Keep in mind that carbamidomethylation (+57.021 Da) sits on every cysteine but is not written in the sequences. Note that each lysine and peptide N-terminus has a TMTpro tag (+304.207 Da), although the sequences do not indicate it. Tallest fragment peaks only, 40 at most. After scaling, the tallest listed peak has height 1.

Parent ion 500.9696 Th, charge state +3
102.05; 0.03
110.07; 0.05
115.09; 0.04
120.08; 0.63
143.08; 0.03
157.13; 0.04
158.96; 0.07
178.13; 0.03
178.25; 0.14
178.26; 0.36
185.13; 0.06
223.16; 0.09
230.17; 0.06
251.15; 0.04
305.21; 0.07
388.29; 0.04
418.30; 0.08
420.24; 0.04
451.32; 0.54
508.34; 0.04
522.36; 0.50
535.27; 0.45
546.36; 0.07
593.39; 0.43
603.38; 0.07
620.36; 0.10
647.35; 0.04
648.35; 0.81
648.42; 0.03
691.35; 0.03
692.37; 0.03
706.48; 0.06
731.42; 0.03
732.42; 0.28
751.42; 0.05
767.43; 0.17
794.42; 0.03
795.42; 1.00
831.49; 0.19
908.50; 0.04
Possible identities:
#1 DDLFLAAK (0.99)
Elemental formula: C57[13C]14H115N11[15N]4O19
Bond coverage: 7 of 7
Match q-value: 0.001
Protein: Histone-lysine N-methyltransferase Smyd1 (Smyd1, P97443)
Measured neutral mass: 1499.887 Da
Assigned peaks: 115.09 (int. AA-28), 120.08 (imm(F)), 143.08 (int. AA), 157.13 (int. LA-28), 185.13 (int. LA), 305.21 (intact tag), 420.24 (b1), 451.32 (y1), 522.36 (y2), 535.27 (b2), 593.39 (y3), 620.36 (a3), 648.35 (b3), 706.48 (y4), 767.43 (a4), 795.42 (b4), 908.50 (b5)

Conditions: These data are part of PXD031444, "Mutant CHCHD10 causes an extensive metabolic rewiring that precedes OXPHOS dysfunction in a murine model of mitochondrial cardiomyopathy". The sample is from Mus musculus. The protease here was trypsin. The instrument in this experiment was Orbitrap Fusion Lumos; ions were fragmented by HCD.